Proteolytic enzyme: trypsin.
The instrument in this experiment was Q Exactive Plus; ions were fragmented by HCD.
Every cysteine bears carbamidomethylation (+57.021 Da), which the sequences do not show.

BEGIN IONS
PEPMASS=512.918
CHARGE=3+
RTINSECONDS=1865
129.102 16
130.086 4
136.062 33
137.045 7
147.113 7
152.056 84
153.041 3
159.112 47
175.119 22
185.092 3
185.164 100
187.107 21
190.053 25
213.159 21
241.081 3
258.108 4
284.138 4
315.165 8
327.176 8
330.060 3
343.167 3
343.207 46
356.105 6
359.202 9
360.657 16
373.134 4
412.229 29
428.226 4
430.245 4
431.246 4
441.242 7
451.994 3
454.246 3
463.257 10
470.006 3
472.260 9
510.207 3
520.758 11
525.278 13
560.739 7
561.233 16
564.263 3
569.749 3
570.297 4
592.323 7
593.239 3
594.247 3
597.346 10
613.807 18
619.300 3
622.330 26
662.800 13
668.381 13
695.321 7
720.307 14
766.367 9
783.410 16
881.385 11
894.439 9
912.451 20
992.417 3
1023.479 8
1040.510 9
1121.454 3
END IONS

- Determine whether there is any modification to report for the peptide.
  Yes, the peptide carries phosphorylation on S11.

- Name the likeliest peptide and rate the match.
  {"LVSVQEDAGKS(ph)PAR": "very strong"}

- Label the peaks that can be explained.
  VS-28 internal: 159.112
y1: 175.119
a2: 185.164
VS internal: 187.107
b2: 213.159
QE internal: 258.108
SVQ internal: 315.165
y3: 343.207
QED internal: 373.134
y4-98: 412.229
y4: 510.207
y10-98^2+: 520.758
y10-18^2+: 560.739
y10-17^2+: 561.233
y10^2+: 569.749
y11-98^2+: 570.297
y6-98: 597.346
y12-98^2+: 613.807
y12^2+: 662.800
y7-98: 668.381
y6: 695.321
y7: 766.367
y8-98: 783.410
y8: 881.385
y9-98: 912.451
y9-18: 992.417
y10-98: 1040.510
y10-17: 1121.454